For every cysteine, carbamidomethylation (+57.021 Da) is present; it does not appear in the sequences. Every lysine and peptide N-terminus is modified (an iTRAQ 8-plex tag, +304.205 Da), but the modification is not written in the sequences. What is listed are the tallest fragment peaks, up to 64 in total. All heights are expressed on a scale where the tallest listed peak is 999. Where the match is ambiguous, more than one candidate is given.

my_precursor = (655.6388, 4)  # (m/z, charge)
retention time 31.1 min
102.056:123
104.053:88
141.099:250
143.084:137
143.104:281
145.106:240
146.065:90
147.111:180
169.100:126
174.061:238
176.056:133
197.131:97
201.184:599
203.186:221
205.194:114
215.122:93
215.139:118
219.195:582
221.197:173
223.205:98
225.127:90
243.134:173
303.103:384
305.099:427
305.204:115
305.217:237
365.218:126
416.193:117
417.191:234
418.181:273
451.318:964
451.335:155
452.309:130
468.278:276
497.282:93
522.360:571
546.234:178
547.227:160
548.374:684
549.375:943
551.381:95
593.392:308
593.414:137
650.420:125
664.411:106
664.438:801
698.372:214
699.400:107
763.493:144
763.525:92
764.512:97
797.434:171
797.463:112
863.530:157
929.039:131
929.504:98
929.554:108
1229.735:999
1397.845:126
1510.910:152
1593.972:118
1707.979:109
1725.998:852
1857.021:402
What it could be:
* YTEVKPALTNMVAAAK: 99%
Modified residues: only the fixed ones | Chemical formula: C97[13C]21H199N28[15N]3O32S | Precursor mass error: +1.0 ppm | Explained intensity: 43% | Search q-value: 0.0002 | Stretches of unproven order: T2-E3, P6-A7, T9-N10
Peak identities: imm E (102.056), imm M (104.053), int LT (215.139), int NMVA (416.193), y1 (451.318), b1 (468.278), y2 (522.360), y3 (593.392), y4 (664.438), b3 (698.372), y5 (763.493), b4 (797.434), b9-H2O++ (797.463), b11++ (929.039), b5 (1229.735), b7 (1397.845), b8 (1510.910), b9-H2O (1593.972), b10-H2O (1707.979), b10 (1725.998), b11 (1857.021)

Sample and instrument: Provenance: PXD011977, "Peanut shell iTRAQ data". This sample is of Arachis hypogaea origin. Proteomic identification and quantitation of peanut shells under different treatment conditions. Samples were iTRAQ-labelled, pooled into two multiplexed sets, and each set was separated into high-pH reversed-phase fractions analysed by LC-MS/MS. The sample: run type: fraction series; material: shell; extract: high-pH reversed-phase peptide fraction; itraq channels: mixed treatment conditions. Digestion protease: trypsin. Mass spectrometer used: TripleTOF 5600.